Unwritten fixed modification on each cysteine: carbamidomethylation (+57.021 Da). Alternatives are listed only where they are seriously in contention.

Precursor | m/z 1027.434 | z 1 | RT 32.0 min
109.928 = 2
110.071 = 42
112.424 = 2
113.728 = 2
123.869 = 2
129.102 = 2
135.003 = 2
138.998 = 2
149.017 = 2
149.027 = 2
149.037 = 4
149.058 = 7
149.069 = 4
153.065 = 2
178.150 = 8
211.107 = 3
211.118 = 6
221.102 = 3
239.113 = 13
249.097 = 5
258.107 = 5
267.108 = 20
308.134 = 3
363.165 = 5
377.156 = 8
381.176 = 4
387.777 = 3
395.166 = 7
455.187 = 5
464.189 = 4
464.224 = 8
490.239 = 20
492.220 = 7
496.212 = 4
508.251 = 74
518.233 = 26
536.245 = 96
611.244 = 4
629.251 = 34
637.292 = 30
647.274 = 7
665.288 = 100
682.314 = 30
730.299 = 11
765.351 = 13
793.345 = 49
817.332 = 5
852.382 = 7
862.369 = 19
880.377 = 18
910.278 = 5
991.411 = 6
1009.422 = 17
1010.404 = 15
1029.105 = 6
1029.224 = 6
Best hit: (-17.03)-QVSTHEQSE (very high, 99%)
PTMs: cyclisation to pyroglutamate on the N-terminus; Calculated mass: 1026.4254 Da; Share of listed intensity explained: 82%; Backbone bonds with an ion: 7 of 8; Protein: Filaggrin (FLG, P20930); Species: Homo sapiens; Neutral mass: 1026.427 Da
Fragment assignments: 110.071 Imm-H, 211.107 b2, 211.118 int. TH-CO, 221.102 int. TH-H2O, 239.113 int. TH, 249.097 int. HE-H2O, 258.107 int. EQ, 267.108 int. HE, 377.156 int. HEQ-H2O, 381.176 b4-H2O, 395.166 int. HEQ, 455.187 int. STHE, 496.212 int. THEQ, 508.251 a5, 518.233 b5-H2O, 536.245 b5, 611.244 y5-H2O, 629.251 y5, 637.292 a6, 647.274 b6-H2O, 665.288 b6, 730.299 y6, 765.351 a7, 793.345 b7, 817.332 y7, 852.382 a8, 862.369 b8-H2O, 880.377 b8, 1009.422 precursor-H2O, 1010.404 precursor-NH3

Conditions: The sample material stems from Homo sapiens. Digestion: none; peptides measured without protease treatment. The experiment used Orbitrap Fusion Lumos as its mass spectrometer.